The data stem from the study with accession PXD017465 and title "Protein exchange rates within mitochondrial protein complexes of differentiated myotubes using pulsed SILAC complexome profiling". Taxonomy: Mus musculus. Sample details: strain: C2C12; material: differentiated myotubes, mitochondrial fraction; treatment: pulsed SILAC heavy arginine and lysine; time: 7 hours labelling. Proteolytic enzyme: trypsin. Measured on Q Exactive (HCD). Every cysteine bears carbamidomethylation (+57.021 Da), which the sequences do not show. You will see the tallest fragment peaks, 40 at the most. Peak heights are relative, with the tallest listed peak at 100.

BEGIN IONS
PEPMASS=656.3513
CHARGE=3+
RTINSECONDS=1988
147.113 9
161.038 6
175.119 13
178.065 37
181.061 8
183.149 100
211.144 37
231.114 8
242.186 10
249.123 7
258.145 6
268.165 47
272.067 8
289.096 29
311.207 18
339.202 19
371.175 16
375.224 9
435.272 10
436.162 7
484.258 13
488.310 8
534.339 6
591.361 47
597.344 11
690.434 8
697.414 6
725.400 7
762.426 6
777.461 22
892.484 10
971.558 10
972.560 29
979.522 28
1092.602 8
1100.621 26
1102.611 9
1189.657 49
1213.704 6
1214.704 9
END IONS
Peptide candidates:
1. CQFTLKPISDSVGVFLR (0.99)
Modifications: only the fixed ones | Monoisotopic mass: 1966.0346 Da | Mass error: -1.3 ppm | Bonds covered: 12 of 16 | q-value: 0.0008 | Protein: Calcium uniporter protein, mitochondrial (Mcu, Q3UMR5) | Taxon: Mus musculus | Measured neutral mass: 1966.032 Da | Order not shown by the fragments: C1-Q2, T4-K6, F15-L16
Peak identities: 175.12 y1+; 435.27 y3+; 534.34 y4+; 591.36 y5+; 690.43 y6+; 777.46 y7+; 892.48 y8+; 979.52 y9+; 1092.60 y10+; 1189.66 y11+; 289.10 b2+; 436.16 b3+; 272.07 b2-NH3+